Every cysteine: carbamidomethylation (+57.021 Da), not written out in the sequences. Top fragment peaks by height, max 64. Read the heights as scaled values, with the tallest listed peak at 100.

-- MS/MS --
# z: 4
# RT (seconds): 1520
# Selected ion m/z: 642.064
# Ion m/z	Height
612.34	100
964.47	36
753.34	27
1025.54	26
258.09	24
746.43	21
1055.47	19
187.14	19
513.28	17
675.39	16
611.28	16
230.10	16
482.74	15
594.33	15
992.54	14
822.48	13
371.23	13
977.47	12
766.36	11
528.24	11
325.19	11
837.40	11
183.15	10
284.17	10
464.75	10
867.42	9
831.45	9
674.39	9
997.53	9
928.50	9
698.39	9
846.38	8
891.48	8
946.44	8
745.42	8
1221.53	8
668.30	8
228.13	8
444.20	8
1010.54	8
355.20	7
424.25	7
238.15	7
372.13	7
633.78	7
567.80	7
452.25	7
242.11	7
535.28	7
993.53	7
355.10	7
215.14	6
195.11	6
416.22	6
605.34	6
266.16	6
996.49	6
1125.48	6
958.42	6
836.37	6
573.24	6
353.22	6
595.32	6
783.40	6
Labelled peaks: 284.17 -> y2 +HK, 444.20 -> y3 +C, 573.24 -> y4 +E, 958.42 -> y7 +PCK, 1055.47 -> y8 +P, 528.24 -> y8²⁺, 977.47 -> y16²⁺, 371.23 -> b3 +KLE, 612.34 -> b6 +PSG, 355.20 -> b7²⁺ +P, 822.48 -> b8 +I, 1010.54 -> b10 +ST, 266.16 -> y2-H2O, 353.22 -> b3-H2O, 594.33 -> b6-H2O, 595.32 -> b6-NH3, 891.48 -> b9-H2O, 992.54 -> b10-H2O, 993.53 -> b10-NH3, 242.11 -> internal PSG, 452.25 -> internal PSGPI
Top hit: KLEPSGPISTINP[+15.9949]CPPCKECHK - 0.40
Neutral mass: 2564.227 Da

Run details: Peptides were generated by digestion with trypsin. Peptides were fragmented with HCD and the spectra were recorded on Q Exactive.